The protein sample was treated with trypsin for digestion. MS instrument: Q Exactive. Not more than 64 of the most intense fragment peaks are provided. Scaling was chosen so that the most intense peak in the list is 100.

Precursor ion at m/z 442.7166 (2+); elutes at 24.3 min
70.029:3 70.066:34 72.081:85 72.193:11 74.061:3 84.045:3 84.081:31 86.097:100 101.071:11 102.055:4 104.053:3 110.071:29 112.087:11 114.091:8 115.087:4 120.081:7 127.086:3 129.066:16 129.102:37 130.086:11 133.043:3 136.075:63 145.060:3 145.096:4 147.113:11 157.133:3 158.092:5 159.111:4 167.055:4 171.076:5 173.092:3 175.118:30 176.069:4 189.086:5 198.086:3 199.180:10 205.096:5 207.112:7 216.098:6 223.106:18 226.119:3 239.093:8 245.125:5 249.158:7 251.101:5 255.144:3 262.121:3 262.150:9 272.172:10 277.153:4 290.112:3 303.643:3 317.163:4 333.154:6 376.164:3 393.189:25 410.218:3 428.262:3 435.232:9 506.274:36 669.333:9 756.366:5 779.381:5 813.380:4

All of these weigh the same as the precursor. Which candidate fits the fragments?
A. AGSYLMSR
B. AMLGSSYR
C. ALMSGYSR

Option A. Totals of matched b and y ions: 9 for A, 2 for B and 3 for C.

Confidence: 0.99
Annotated peaks: 86.10 [imm L/I], 101.07 [a2], 104.05 [imm M], 112.09 [imm R-17], 129.07 [b2], 136.08 [imm Y], 145.06 [internal GS], 158.09 [y1-17], 175.12 [y1], 198.09 [b3-18], 216.10 [b3], 223.11 [internal SY-28], 245.13 [y2-17], 249.16 [internal YL-28], 251.10 [internal SY], 262.15 [y2], 277.15 [internal YL], 376.16 [y3-17], 393.19 [y3], 506.27 [y4], 669.33 [y5], 756.37 [y6], 813.38 [y7]